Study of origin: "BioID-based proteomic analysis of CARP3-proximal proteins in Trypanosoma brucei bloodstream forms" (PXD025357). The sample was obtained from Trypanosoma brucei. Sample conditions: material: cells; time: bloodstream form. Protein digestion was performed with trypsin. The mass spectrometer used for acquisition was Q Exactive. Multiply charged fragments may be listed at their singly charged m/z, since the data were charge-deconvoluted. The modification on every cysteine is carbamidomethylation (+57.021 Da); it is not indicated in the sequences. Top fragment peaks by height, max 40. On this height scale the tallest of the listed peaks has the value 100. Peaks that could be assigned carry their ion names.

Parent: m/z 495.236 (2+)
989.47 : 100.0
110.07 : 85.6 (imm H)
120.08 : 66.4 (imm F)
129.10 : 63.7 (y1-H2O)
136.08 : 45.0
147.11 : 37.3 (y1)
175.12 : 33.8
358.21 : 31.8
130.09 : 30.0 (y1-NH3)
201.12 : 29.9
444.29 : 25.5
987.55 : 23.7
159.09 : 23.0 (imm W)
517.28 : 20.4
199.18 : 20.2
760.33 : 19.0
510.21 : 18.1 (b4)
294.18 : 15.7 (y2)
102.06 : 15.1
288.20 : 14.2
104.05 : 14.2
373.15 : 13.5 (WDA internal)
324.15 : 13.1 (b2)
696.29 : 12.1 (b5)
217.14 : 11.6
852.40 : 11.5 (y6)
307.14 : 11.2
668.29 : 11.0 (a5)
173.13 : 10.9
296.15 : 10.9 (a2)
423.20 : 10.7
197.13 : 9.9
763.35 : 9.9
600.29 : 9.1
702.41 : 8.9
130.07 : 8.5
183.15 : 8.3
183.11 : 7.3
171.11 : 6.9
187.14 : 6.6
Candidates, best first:
1. HWDAWFK | 99%
Formula: C50H60N12O10; Calculated monoisotopic mass: 988.4555 Da; Explained intensity: 45%; Bond coverage: 5 of 6; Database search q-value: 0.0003; From protein: fructose-bisphosphatase (Tb09.211.0540, Q38EA4); Protein positions: 223-229; Taxon: Trypanosoma brucei; Precursor neutral mass: 988.457 Da